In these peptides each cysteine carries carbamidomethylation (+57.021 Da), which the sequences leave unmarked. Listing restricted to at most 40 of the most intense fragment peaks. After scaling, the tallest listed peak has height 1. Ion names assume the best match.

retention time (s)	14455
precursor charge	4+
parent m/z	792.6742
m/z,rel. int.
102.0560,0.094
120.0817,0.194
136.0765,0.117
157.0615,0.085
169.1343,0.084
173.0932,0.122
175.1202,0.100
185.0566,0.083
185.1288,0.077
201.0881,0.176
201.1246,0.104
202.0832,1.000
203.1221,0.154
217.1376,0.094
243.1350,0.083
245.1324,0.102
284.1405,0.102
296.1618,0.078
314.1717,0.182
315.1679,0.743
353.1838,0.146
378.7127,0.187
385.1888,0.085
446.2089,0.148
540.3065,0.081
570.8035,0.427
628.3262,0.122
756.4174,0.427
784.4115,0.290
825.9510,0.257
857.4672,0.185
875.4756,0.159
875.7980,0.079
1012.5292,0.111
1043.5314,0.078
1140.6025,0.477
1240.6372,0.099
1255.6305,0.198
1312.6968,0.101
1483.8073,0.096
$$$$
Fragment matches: 120.0817 imm. F | 136.0765 imm. Y | 173.0932 internal AT | 175.1202 y1 | 185.0566 b2-NH3 | 185.1288 internal LA | 202.0832 b2 | 217.1376 internal LM-CO | 245.1324 internal LM | 284.1405 internal PW | 315.1679 b3 | 378.7127 y6 2+ | 385.1888 internal PWT | 446.2089 b4 | 570.8035 y9 2+ | 756.4174 y6 | 857.4672 y7 | 1140.6025 y9 | 1255.6305 y10 | 1483.8073 y26 2+
Sequence: SNLMVATGDLAIRFPNLVDPWTPHLYAR - 90%
Modifications: none | Molecular formula: C145H223N39O39S | Error: +9.2 ppm | Backbone bonds with an ion: 8 of 27 | Observed mass: 3166.668 Da | Residues the ladder does not order: S1-N2, V5-V18, P20-W21, P23-A27
Likely interfering peptide: EALEALVPVTIEVEVPFDLHR/3 at m/z 792.77, with 201.0881 b2 | 314.1717 b3 | 784.4115 y6 | 1012.5292 y8 | 1240.6372 y10

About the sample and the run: The origin of the sample is Homo sapiens. The sample: material: cell line; clinical group: cervical cancer; strain: ME180. Peptides were produced with trypsin as the protease. The data were collected using HCD fragmentation.